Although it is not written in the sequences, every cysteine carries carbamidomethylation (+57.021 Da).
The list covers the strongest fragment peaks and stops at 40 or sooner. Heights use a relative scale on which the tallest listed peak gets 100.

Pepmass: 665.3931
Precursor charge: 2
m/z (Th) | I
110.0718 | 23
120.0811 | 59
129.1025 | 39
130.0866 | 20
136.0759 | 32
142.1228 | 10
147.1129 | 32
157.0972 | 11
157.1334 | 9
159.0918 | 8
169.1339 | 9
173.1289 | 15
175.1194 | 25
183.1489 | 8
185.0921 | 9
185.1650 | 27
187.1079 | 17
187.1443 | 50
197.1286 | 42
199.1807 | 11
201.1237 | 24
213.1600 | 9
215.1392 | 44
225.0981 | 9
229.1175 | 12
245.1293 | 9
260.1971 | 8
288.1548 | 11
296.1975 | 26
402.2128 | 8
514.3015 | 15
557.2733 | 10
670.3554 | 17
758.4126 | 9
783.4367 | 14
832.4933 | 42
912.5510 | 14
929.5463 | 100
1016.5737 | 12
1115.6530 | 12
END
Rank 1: ITVSPPTNFLIK (firm)
Monoisotopic mass: 1328.7704 Da; Error: +0.9 ppm; Explained intensity: 70%; Cleavages seen: 6 of 11; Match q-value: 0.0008; Order not fixed by the main ion series: I1-T2, P6-L10
Labelled peaks:
120.0811: Imm-F
129.1025: y1-18
130.0866: y1-17
147.1129: y1
157.0972: SP-28 internal
173.1289: TV-28 internal
185.0921: SP internal
187.1079: VS internal
187.1443: a2
197.1286: b2-18
201.1237: TV internal
215.1392: b2
260.1971: y2
288.1548: TVS internal
296.1975: b3-18
557.2733: PPTNF internal
670.3554: PPTNFL internal
832.4933: y7
929.5463: y8
1016.5737: y9
1115.6530: y10

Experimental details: Species listed for the study: Spodoptera frugiperda and Trichoplusia ni. The sample: strain: Sf21; material: cells; extract: tryptic peptides, high pH reversed-phase prefractionated; method: MaxQuant Andromeda peak list, HCD FTMS. Cleavage enzyme: trypsin. Fragments with a clear isotope pattern were recalculated as singly charged ions.